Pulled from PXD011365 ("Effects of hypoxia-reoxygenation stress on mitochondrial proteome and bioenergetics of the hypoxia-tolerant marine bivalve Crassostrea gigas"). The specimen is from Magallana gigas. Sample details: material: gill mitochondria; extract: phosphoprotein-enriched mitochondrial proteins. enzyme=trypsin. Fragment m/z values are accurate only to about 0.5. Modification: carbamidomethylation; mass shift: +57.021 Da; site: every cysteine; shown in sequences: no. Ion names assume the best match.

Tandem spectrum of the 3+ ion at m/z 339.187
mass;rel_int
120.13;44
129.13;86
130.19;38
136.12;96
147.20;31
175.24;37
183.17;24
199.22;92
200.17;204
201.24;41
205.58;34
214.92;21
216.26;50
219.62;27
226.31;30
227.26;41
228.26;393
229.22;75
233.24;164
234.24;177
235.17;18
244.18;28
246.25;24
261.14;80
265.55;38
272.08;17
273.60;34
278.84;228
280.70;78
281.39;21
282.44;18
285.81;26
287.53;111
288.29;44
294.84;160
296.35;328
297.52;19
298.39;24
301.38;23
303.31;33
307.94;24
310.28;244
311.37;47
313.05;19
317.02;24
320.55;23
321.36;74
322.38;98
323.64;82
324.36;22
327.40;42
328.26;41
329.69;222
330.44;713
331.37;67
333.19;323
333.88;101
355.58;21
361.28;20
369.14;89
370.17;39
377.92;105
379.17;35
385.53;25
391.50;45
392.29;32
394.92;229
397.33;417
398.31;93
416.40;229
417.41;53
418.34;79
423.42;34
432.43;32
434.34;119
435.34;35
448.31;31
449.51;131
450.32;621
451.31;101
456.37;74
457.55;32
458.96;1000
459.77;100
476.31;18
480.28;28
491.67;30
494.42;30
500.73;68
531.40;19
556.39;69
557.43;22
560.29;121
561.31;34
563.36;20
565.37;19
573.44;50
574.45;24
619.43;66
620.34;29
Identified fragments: 147.20 = y1 +K; 234.24 = y2 +S; 397.33 = y3 +Y; 199.22 = y3++; 560.29 = y4 +Y; 394.92 = y6++ +VE; 458.96 = y7++ +K; 228.26 = b2 +VK; 327.40 = b3 +V; 456.37 = b4 +E; 619.43 = b5 +Y; 129.13 = y1-H2O; 200.17 = a2; 310.28 = b5++ or b3-NH3; 333.19 = parent-H2O+++; 136.12 = immonium Y; 398.31 = y3 iso1; 561.31 = y4 iso1; 620.34 = b5 iso1
Putative IDs: {"VKVEYYSK": "99%"}
Chemical formula: C48H74N10O14 | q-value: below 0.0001